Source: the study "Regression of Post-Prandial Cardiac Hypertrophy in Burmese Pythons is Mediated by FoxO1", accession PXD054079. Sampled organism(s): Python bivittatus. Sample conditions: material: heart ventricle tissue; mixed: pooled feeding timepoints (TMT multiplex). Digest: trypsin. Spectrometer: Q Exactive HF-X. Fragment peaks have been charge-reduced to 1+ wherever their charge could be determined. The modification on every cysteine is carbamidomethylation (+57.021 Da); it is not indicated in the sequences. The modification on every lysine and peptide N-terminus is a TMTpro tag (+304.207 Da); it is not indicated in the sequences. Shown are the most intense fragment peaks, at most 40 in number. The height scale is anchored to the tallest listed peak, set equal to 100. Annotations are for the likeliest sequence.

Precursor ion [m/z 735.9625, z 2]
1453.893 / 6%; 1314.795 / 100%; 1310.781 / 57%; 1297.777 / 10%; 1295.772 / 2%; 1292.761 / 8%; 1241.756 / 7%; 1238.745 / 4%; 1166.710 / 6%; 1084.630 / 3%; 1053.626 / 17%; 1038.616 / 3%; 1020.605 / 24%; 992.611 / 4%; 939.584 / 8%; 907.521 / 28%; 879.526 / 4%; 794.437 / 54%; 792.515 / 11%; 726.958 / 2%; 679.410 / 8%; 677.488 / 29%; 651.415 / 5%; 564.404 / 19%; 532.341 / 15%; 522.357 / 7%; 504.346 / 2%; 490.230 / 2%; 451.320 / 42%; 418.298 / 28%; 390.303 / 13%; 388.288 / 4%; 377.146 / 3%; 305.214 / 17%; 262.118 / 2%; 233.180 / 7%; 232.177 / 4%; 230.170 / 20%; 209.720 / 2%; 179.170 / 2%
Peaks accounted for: 451.320 is y1+ +K, 564.404 is y2+ +L, 677.488 is y3+ +L, 792.515 is y4+ +D, 939.584 is y5+ +F, 1053.626 is y6+ +N, 418.298 is b1+ +L, 532.341 is b2+ +N, 679.410 is b3+ +F, 794.437 is b4+ +D, 907.521 is b5+ +L, 1020.605 is b6+ +L, 390.303 is a1+, 504.346 is a2+, 651.415 is a3+, 879.526 is a5+, 992.611 is a6+, 726.958 is precursor-H2O++, 262.118 is NF internal, 377.146 is NFD internal, 490.230 is NFDL internal, 305.214 is whole tag
Proposed peptide: LNFDLLK (90%) or LNFDLIK (10%)
Modified residues: only the fixed ones
Matched intensity: 57%
Bonds covered: 6 of 6